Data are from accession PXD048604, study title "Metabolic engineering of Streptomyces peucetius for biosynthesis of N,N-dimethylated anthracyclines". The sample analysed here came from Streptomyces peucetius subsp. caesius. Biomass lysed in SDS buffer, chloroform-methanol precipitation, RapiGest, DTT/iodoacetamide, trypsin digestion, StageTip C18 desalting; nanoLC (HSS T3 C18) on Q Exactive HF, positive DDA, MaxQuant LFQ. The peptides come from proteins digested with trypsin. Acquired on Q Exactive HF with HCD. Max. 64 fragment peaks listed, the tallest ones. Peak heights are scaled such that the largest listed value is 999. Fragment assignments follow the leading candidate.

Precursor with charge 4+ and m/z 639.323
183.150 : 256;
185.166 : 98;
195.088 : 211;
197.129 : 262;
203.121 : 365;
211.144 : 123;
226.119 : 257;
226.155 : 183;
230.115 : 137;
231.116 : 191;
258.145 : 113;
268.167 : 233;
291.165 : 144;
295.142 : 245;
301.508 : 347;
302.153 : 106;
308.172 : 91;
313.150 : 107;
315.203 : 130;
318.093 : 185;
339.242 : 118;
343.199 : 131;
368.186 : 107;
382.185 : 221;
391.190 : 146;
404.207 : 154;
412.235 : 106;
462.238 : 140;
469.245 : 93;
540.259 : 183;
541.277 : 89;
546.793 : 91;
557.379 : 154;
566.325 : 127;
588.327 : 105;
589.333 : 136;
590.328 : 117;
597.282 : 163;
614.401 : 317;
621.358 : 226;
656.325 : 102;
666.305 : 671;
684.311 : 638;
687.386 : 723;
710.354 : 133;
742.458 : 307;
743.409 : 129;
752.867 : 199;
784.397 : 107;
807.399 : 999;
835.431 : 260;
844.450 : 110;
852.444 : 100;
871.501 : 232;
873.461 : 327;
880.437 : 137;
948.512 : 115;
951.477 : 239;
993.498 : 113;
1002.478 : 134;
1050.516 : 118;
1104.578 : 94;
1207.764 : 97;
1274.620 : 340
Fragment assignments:
y5 687.39
b7-H2O 666.31
b7 684.31
y10 1274.62
y6 873.46
b10 951.48
internal PVA 268.17
b8-H2O²⁺ 382.19
b2 195.09
y12²⁺ 752.87
b5 540.26
b6 597.28
b8²⁺ 391.19
y3 462.24
b9 880.44
y4 590.33
y2-H2O 258.15
internal WPK 412.24
internal AVM 302.15
a9 852.44
b3 308.17
internal EWPK 541.28
Ranked matches:
1. HGLTMGSPVAVMVGNTEWPKWEK (prob. 99%)
Calculated monoisotopic mass: 2553.2508 Da; Share of listed intensity explained: 40%; Cleavages seen: 14 of 22; Taxon: Streptomyces peucetius; Observed mass: 2553.263 Da; Residues whose order the peaks leave open: H1-G2, T4-M5, M12-V13, G14-E17, W21-K23
Likely co-fragmented peptide: TAGILAGLPQSVPGYSIDR [z=3] - b3 230.12, b4 343.20, y7 807.40, y9 993.50